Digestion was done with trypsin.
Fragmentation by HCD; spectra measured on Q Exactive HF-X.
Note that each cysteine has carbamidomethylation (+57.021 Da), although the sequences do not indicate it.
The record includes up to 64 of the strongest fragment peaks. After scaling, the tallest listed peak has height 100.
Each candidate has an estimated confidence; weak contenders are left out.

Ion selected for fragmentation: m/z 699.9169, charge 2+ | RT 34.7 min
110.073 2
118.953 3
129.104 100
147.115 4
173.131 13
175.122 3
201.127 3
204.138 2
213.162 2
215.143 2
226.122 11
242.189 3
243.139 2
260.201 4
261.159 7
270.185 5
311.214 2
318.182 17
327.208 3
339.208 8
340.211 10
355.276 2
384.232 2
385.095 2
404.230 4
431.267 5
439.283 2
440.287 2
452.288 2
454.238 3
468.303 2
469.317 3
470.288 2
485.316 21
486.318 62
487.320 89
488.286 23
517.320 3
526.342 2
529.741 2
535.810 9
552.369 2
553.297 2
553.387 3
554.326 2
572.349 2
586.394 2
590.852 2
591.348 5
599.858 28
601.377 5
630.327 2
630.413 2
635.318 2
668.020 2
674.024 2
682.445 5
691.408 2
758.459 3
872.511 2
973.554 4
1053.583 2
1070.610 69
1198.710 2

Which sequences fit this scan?
* SIKPTNQLLTQR	99%

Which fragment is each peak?
173.131	a2
175.122	y1
201.127	b2
311.214	b3-H2O
327.208	internal KPT
404.230	y3
517.320	y4
535.810	y9 2+
590.852	y10-H2O 2+
591.348	y10-NH3 2+
599.858	y10 2+
691.408	p-NH3 2+
758.459	y6
872.511	y7
973.554	y8
1053.583	y9-NH3
1070.610	y9
1198.710	y10

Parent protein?
Alpha-keto-acid decarboxylase (CKN69_04060, A0A7Z8D0E1, Carnobacterium divergens), residues 347 to 358.

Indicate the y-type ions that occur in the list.
y1, y3, y4, y6, y7, y8, y9 and y10.

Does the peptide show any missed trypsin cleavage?
There are none.